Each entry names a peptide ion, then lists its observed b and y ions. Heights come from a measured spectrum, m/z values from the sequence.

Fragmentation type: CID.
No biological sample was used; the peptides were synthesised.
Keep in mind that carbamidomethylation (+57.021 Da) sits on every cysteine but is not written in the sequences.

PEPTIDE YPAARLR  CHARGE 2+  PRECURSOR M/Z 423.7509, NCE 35
175.119 13 y1
258.174 2 y4++
261.123 8 b2
288.203 5 y2
293.693 10 y5++
332.160 3 b3
342.219 100 y6++
403.198 5 b4
444.304 2 y3
515.341 8 y4
559.299 8 b5
586.378 19 y5
672.383 13 b6
683.431 6 y6

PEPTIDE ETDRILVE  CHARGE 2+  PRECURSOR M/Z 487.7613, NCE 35
148.060 46 y1
231.098 2 b2
247.129 89 y2
360.213 21 y3
364.701 6 b6++
372.716 2 y6++
414.235 31 b7++
423.240 2 y7++
473.297 12 y4
502.226 4 b4
615.310 10 b5
629.398 2 y5
728.394 69 b6
744.425 7 y6
827.462 100 b7
845.473 6 y7

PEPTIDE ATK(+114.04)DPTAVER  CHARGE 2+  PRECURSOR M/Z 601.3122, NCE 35
175.119 2 y1
304.162 13 y2
403.230 10 y3
415.230 31 b3
474.267 10 y4
515.270 100 y8++
530.257 38 b4
565.794 20 y9++
575.315 7 y5
672.367 99 y6
728.357 5 b6
787.394 66 y7
799.394 7 b7
898.463 11 b8
1027.505 5 b9
1029.532 5 y8

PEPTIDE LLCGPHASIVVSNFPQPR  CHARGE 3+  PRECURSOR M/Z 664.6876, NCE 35
227.175 2 b2
249.145 4 y4++
272.172 14 y2
322.679 3 y5++
339.673 1 b6++
387.206 2 b3
400.230 5 y3
418.708 2 b8++
423.217 6 y7++
444.228 4 b4
472.751 7 y8++
475.250 5 b9++
497.283 87 y4
522.285 3 y9++
524.784 18 b10++
574.318 33 b11++
578.827 2 y10++
617.834 16 b12++
622.343 4 y11++
644.352 26 y5
674.856 7 b13++
726.391 6 y13++
748.390 100 b14++
749.376 27 b7
758.394 18 y6
774.918 3 y14++
796.916 6 b15++
803.428 6 y15++
836.408 3 b8
845.426 20 y7
860.946 35 b16++
883.444 15 y16++
909.472 3 b17++
939.986 3 y17++
944.495 9 y8
949.492 6 b9
1048.561 12 b10
1147.629 5 b11
1234.661 1 b12
1495.773 2 b14

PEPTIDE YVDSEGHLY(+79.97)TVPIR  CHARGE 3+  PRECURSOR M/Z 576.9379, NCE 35
263.139 19 b2
378.166 4 b3
385.256 10 y3
471.246 3 y7++
484.324 1 y4
539.776 1 y8++
568.287 7 y9++
585.372 4 y5
594.241 1 b5
632.808 3 y10++
672.779 2 b11++
676.324 26 y11++
733.837 100 y12++
783.372 12 y13++
788.321 2 b7
828.402 2 y6
941.486 1 y7

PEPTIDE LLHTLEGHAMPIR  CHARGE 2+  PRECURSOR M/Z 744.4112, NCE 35
364.234 12 b3
385.256 25 y3
465.282 8 b4
516.296 21 y4
562.798 9 y10++
578.366 10 b5
587.333 19 y5
600.813 3 b11++
631.327 100 y11++
657.355 1 b12++
687.869 11 y12++
707.409 17 b6
724.392 17 y6
764.430 6 b7
781.414 49 y7
901.489 12 b8
910.456 55 y8
972.526 20 b9
1023.540 38 y9
1103.567 29 b10
1124.588 43 y10
1261.647 5 y11
1313.703 7 b12

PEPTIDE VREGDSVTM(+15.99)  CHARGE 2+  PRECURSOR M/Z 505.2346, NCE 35
166.053 30 y1
221.624 1 b4++
256.177 5 b2
267.101 73 y2
366.169 4 y3
372.188 1 b7++
385.219 1 b3
422.712 7 b8++
442.241 6 b4
453.201 6 y4
455.700 2 y8++
557.268 9 b5
568.228 1 y5
625.250 1 y6
644.300 7 b6
743.368 100 b7
754.292 9 y7
844.416 60 b8

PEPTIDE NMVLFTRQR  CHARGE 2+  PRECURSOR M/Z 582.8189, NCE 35
175.119 15 y1
246.091 58 b2
303.178 23 y2
345.159 100 b3
354.201 8 y5++
410.743 20 y6++
458.243 14 b4
459.279 12 y3
460.277 22 y7++
495.763 3 b8++
525.797 35 y8++
560.326 66 y4
605.312 5 b5
706.359 3 b6
707.395 31 y5
820.479 38 y6
862.460 35 b7
919.547 12 y7
990.519 46 b8

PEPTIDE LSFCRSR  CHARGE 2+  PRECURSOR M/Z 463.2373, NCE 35
175.119 54 y1
201.123 39 b2
262.151 32 y2
289.645 9 y4++
363.179 70 y5++
376.181 7 b6++
406.695 100 y6++
418.252 37 y3
578.283 12 y4
664.324 23 b5
725.351 9 y5
751.356 35 b6
812.383 4 y6

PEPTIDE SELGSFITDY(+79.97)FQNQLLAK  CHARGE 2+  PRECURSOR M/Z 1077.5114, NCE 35
330.166 3 b3
331.234 7 y3
387.187 2 b4
444.318 8 y4
474.219 2 b5
572.377 9 y5
621.288 8 b6
660.305 5 y10++
686.420 18 y6
710.829 3 y11++
734.372 13 b7
814.478 21 y7
835.420 6 b8
840.905 14 y13++
884.421 15 y14++
912.932 11 y15++
950.447 15 b9
961.547 36 y8
969.474 15 y16++
1033.995 24 y17++
1193.476 20 b10
1204.576 15 y9
1319.603 24 y10
1340.545 12 b11
1420.651 100 y11
1468.603 12 b12
1533.735 37 y12
1582.646 3 b13
1680.803 11 y13
1710.705 1 b14
1823.789 6 b15
1936.873 9 b16
1937.941 5 y16

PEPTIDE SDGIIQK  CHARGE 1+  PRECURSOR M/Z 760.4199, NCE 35
260.088 6 b3
275.171 10 y2
373.172 17 b4
388.255 25 y3
486.256 13 b5
501.340 3 y4
558.361 100 y5
614.314 11 b6
673.388 1 y6